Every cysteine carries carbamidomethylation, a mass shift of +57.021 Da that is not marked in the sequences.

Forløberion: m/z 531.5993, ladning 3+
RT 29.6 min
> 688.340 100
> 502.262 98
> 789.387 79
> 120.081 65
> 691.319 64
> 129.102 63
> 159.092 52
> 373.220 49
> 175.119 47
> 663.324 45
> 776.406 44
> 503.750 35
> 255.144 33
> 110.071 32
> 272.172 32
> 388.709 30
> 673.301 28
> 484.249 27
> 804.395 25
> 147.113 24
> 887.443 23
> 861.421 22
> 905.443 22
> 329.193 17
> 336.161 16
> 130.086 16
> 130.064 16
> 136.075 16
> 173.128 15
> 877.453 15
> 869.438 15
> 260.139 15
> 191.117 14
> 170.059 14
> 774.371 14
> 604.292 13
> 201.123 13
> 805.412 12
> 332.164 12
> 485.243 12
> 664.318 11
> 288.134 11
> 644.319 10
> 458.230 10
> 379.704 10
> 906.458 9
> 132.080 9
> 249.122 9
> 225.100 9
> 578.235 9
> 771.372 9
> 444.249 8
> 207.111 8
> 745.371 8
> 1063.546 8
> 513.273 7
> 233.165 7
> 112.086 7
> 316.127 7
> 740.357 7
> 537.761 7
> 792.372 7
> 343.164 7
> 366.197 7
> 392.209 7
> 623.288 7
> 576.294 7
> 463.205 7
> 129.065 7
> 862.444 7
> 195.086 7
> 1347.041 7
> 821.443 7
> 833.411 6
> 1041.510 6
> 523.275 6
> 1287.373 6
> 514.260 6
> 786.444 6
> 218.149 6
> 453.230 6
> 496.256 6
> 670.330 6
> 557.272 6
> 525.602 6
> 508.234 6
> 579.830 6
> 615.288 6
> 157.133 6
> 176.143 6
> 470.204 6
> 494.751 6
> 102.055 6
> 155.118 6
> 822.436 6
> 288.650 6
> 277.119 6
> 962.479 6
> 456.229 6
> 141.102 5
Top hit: LSRSCSLTWETPR
Match confidence: 0.99
Modifications: only the fixed ones
Elemental formula: C67H109N21O22S
Calculated mass: 1591.7777 Da
Stretches of unproven order: R3-C5
Fragment ions: immonium E (102.055); immonium R-NH3 (112.086); immonium W (159.092); a2 (173.128); y1 (175.119); b2 (201.123); y2-NH3 (255.144); internal-TW-CO (260.139); y2 (272.172); internal-TW (288.134); internal-WE (316.127); y5-NH3++ (336.161); y3 (373.220); b8++ (453.230); y4-H2O (484.249); y4 (502.262); p-H2O+++ (525.602); b9-NH3++ (537.761); a5 (576.294); b5 (604.292); a6 (663.324); y5-H2O (670.330); b6-H2O (673.301); y5 (688.340); b6 (691.319); y12++ (740.357); y6-H2O (771.372); a7 (776.406); y6 (789.387); b7 (804.395); a8 (877.453); b8-H2O (887.443); b8 (905.443)

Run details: Fragmentation | HCD. Material: synthetic peptides.